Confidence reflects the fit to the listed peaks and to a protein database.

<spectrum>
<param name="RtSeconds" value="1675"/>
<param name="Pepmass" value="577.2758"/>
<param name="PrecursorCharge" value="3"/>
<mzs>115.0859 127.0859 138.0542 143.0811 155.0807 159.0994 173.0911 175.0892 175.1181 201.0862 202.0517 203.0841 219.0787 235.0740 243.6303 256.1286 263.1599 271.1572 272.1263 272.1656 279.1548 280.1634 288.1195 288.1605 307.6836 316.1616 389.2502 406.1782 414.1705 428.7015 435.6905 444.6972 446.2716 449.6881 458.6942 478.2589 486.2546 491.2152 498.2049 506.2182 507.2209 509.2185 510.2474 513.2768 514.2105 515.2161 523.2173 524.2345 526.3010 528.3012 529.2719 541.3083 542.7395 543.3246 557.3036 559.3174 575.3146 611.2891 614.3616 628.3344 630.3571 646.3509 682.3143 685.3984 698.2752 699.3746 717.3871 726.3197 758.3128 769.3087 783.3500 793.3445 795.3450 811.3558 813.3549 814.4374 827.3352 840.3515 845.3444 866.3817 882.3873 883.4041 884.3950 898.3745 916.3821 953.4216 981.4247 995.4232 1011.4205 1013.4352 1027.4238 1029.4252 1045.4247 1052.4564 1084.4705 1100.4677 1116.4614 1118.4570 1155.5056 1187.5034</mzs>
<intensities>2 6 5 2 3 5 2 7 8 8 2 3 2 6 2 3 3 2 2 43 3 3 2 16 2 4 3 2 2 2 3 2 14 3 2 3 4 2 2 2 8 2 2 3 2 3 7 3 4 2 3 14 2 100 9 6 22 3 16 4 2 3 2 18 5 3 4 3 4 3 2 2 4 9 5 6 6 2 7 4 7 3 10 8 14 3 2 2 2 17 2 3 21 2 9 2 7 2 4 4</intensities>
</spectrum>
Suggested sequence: none found
Neutral mass: 1728.806 Da

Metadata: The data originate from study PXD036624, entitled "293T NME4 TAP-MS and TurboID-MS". The biological material was derived from Homo sapiens. The sample: strain: HEK293T; material: cells; treatment: bait: NME4. The proteins had been digested by trypsin. Acquisition: HCD on Q Exactive HF.